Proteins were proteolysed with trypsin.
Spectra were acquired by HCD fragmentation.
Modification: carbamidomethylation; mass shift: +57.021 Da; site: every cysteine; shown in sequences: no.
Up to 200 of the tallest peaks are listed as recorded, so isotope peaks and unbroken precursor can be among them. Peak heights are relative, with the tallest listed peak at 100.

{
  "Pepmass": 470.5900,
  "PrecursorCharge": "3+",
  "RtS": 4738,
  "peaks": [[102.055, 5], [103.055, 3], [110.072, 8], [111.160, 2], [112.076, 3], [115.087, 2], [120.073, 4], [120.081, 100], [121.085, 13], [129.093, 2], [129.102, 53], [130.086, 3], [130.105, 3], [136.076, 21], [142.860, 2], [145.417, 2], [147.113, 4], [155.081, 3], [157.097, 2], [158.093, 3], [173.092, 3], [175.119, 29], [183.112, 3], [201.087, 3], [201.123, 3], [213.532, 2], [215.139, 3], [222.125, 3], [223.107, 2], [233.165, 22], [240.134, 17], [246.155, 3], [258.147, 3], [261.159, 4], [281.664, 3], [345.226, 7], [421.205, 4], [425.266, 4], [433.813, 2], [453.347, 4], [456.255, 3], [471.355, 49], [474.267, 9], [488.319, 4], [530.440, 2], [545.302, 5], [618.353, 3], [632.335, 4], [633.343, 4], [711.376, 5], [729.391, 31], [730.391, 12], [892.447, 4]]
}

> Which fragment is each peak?
175.119 y(1) +R, 246.155 y(2) +A, 345.226 y(3) +V, 474.267 y(4) +E, 545.302 y(5) +A, 632.335 y(6) +S, 729.391 y(7) +P, 892.447 y(8) +Y, 261.159 b(2) +FL, 158.093 y(1)-NH3, 456.255 y(4)-H2O, 711.376 y(7)-H2O, 233.165 a(2), 173.092 internal AE-CO, 201.087 internal AE, 240.134 internal EK-H2O, 258.147 internal EK, 421.205 internal EKY, 102.055 imm(E), 120.081 imm(F), 136.076 imm(Y), 121.085 imm(F) M+1, 730.391 y(7) M+1

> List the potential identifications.
FLEKYPSAEVAR, probability 0.90